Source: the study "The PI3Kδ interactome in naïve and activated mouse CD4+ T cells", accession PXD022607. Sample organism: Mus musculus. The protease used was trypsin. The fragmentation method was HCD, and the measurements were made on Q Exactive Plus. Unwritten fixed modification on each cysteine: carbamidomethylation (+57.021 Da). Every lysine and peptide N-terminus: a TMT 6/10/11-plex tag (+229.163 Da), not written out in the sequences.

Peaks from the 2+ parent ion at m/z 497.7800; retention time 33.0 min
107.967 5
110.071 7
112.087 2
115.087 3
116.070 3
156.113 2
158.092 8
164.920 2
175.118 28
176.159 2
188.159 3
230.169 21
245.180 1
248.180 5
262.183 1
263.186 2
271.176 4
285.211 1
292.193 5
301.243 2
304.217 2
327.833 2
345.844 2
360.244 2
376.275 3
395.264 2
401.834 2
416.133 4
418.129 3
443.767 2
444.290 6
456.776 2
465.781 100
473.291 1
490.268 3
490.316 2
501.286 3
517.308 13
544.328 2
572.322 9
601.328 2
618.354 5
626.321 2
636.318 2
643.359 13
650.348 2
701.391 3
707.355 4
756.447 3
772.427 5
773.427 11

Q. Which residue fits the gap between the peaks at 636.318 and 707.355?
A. The interval measures 71.037 and matches alanine (A), residue mass 71.037.

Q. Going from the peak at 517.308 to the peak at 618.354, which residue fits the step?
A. Here the gap is 101.046, a match for threonine (T) with its residue mass of 101.048.

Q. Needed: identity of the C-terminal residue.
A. R = arginine.

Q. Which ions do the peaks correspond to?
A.
  175.118 y1 +R
  517.308 y5
  618.354 y6 +T
  636.318 b4
  707.355 b5 +A
  158.092 y1-NH3
  271.176 y2-NH3
  601.328 y6-NH3
  501.286 b3-CH4SO
  572.322 b4-CH4SO
  643.359 b5-CH4SO
  756.447 b6-CH4SO
  465.781 p-CH4SO++
  112.087 imm. R-NH3
  230.169 tag ion

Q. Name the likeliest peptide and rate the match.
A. M(+15.99)TSAALR [almost certain]

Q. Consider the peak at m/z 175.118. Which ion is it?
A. Ion y1 is the peak at m/z 175.118: the last residue (R), charge 1+.

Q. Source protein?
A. Aflatoxin B1 aldehyde reductase member 2 (Akr7a2, Q8CG76), residues 299 to 305.

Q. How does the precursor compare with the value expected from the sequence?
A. Compared with the calculated m/z (497.7813), the error amounts to -2.6 ppm.

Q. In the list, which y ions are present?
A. y1, y5 and y6.